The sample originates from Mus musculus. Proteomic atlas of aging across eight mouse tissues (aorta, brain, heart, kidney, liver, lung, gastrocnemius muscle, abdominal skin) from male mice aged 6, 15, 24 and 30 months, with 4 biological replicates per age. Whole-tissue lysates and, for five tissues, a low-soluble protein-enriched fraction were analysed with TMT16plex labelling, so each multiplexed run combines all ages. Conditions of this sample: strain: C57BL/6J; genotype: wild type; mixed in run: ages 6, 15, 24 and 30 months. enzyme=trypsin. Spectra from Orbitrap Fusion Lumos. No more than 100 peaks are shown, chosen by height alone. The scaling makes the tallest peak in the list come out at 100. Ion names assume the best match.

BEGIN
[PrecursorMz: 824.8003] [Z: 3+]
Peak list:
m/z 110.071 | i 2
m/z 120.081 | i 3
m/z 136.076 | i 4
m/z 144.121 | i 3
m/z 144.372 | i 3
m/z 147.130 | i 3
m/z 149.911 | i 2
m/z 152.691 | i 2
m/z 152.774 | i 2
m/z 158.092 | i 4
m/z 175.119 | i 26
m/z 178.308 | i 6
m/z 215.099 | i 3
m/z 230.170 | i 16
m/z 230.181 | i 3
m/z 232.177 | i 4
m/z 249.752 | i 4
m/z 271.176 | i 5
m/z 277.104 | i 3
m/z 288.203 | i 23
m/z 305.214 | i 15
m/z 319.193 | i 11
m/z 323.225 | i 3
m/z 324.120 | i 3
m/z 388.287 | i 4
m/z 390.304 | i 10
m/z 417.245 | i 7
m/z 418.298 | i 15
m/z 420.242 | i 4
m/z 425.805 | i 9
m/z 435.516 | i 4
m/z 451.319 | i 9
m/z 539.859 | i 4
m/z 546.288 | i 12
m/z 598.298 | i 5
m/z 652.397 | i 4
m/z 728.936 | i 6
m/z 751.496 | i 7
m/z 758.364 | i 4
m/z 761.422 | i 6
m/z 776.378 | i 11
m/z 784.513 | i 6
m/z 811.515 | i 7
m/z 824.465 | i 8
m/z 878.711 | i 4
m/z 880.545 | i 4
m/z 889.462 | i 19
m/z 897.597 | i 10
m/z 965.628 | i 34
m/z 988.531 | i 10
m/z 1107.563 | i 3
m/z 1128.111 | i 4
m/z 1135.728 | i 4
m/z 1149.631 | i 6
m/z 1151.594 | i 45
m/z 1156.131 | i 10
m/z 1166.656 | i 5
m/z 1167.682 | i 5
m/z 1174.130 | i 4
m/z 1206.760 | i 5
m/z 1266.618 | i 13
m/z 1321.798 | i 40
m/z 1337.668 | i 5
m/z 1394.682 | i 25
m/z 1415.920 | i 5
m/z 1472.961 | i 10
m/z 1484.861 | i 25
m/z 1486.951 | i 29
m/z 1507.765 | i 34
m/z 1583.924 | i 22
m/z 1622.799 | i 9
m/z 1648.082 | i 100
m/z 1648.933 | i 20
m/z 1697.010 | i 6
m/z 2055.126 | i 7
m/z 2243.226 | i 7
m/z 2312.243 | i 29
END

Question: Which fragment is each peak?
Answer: 1151.59 is y9, 1321.80 is b7, 1507.77 is y13, 965.63 is b3, 175.12 is y1, 1484.86 is b8, 1394.68 is y12, 288.20 is y2, 1583.92 is b9, 889.46 is y7, 305.21 is intact tag, 418.30 is b1, 1266.62 is y10, 546.29 is y4, 776.38 is y6, 988.53 is y8, 390.30 is a1, 1622.80 is y14, 425.81 is b2²⁺, 417.25 is y3, 1697.01 is b10, 1149.63 is b15²⁺, 271.18 is y2-NH3, 1206.76 is b6, 1337.67 is y11, 158.09 is y1-NH3, 652.40 is b7-H2O²⁺, 539.86 is b4²⁺, 1135.73 is b5, 758.36 is y6-H2O, 136.08 is immonium Y

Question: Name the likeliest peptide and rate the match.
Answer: [+304.2071]-LK[+304.2071]DLGADYVLTEEELR (0.99)